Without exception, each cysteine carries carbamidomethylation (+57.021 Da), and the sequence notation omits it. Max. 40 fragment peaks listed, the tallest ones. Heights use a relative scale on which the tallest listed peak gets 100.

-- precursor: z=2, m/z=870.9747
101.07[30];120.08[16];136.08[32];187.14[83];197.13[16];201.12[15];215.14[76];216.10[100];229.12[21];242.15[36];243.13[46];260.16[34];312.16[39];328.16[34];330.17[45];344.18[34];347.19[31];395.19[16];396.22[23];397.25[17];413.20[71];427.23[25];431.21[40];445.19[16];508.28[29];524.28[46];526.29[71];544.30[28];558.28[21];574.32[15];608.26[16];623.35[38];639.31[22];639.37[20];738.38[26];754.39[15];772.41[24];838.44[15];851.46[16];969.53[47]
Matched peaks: Q immonium at 101.07, a2 at 187.14, b2-H2O at 197.13, int. SI at 201.12, b2 at 215.14, int. SQ at 216.10, int. LD at 229.12, y2-H2O at 242.15, y2-NH3 at 243.13, y2 at 260.16, int. DPV at 312.16, int. AQQ at 328.16, y3-NH3 at 330.17, b3 at 344.18, y3 at 347.19, int. PVAQ at 396.22, b4-H2O at 413.20, int. VAQQ at 427.23, b4 at 431.21, int. PVAQQ at 524.28, b5-H2O at 526.29, b5 at 544.30, y5 at 574.32, int. PVAQQV at 623.35, b6-H2O at 639.37, b7-H2O at 754.39, b7 at 772.41, b8-H2O at 851.46, y9 at 969.53
Possible sequences:
1) TIESILDPVAQQVSQL [0.99]
Explained intensity: 83%
Cleavages seen: 8 of 15
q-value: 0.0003
Protein match: Vinculin (LOC116293823, A0A6P8HPZ5)
Location: 8-23
Measured neutral mass: 1739.935 Da
Specificity: one end was not made by the enzyme
Residues whose order the peaks leave open: T1-I2, L6-D7, P8-Q11, Q12-V13, Q15-L16

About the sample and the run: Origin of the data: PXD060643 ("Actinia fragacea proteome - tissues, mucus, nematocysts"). The sample under study is from Actinia fragacea. The sample: extract: SDT buffer protein extract, trypsin digest. Proteins were proteolysed with trypsin. Peptides were fragmented with HCD and the spectra were recorded on Q Exactive HF.